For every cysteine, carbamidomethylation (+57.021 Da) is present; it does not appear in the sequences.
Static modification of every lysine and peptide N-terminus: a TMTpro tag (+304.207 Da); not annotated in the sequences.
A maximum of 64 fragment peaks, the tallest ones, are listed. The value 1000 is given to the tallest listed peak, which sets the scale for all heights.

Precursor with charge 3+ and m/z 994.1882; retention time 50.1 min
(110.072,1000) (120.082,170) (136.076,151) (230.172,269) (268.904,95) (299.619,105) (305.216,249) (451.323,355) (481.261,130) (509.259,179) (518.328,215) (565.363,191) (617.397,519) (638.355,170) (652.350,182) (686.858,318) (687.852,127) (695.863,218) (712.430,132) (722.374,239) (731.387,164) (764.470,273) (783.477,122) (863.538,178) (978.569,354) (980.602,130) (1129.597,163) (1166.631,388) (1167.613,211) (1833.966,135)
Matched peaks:
| m/z | ion |
|---|---|
| 451.323 | y1+ +K |
| 565.363 | y2+ +N |
| 712.430 | y3+ +F |
| 783.477 | y4+ +A |
| 1129.597 | y7+ +SVC |
| 518.328 | b2+ +NV |
| 617.397 | b3+ +V |
| 764.470 | b4+ +F |
| 863.538 | b5+ +V |
| 978.569 | b6+ +D |
| 1166.631 | b8+ +MG |
| 652.350 | b9++ +H |
| 695.863 | b10++ +S |
| 731.387 | b11++ +A |
| 686.858 | b10-H2O++ |
| 722.374 | b11-H2O++ |
| 1833.966 | b14-H2O+ |
| 110.072 | imm. H |
| 120.082 | imm. F |
| 136.076 | imm. Y |
| 305.216 | tag ion |
Interpretation: NVVFVDMGHSAYQVSVCAFNK
How sure: confident
Formula: C121[13C]14H208N30[15N]4O37S2
Mass error: +6.6 ppm
Matched intensity: 80%
Bond coverage: 14 of 20
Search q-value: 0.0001
Protein match: Heat shock 70 kDa protein 4 (Hspa4, Q61316)
Location: 197-217
Observed mass: 2979.543 Da

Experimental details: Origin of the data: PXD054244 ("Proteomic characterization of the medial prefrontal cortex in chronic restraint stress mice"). Biological source: Mus musculus. The sample: material: medial prefrontal cortex. Protein digestion was performed with trypsin. Mass spectrometer used: Orbitrap Fusion Lumos.